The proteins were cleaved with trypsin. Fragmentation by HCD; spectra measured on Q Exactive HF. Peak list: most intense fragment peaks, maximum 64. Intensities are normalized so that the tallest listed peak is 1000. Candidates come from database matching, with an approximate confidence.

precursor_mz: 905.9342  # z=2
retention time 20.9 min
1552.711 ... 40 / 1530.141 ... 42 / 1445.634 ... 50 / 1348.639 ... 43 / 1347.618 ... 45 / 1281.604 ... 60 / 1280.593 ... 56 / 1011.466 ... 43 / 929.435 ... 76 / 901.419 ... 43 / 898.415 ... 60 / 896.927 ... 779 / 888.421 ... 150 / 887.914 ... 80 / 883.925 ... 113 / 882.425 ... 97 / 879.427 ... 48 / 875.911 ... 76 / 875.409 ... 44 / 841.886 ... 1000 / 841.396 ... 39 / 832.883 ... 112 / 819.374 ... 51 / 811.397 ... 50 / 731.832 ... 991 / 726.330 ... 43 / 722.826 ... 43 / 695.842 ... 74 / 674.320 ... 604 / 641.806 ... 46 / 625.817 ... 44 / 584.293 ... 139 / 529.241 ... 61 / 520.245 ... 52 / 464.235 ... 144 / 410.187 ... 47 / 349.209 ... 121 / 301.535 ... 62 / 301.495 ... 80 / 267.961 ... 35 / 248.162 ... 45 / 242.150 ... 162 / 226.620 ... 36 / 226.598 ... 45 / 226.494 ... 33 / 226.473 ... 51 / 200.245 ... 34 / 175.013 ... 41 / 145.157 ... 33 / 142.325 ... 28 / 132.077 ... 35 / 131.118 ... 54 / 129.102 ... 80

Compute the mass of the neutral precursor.
1809.854 Da, i.e. (m/z − 1.00728) × 2.

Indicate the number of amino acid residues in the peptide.
A total of 15 residues.

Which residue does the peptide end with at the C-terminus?
Lysine, symbol K.

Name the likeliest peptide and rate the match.
LQSAEDRERFDDTTK (almost certain, 99%)

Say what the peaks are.
  731.832 b12++
  896.927 precursor-H2O++
  674.320 b11++
  242.150 b2
  464.235 y4
  584.293 y9++
  349.209 y3
  832.883 b14++
  882.425 y7
  129.102 y1-H2O
  929.435 b8
  1445.634 b12-NH3
  641.806 y10++
  1347.618 b11
  248.162 y2
  1011.466 y8
  726.330 y6
  722.826 b12-H2O++

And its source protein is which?
Fumarate reductase iron-sulfur subunit (OGH68_22580, A0ABY6IAD2), residues 149 to 163.

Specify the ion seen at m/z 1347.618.
The peak at m/z 1347.618 is assigned to b11, which represents the first 11 residues (LQSAEDRERFD), charge 1+.

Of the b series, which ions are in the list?
b2, b8, b11, b12 and b14.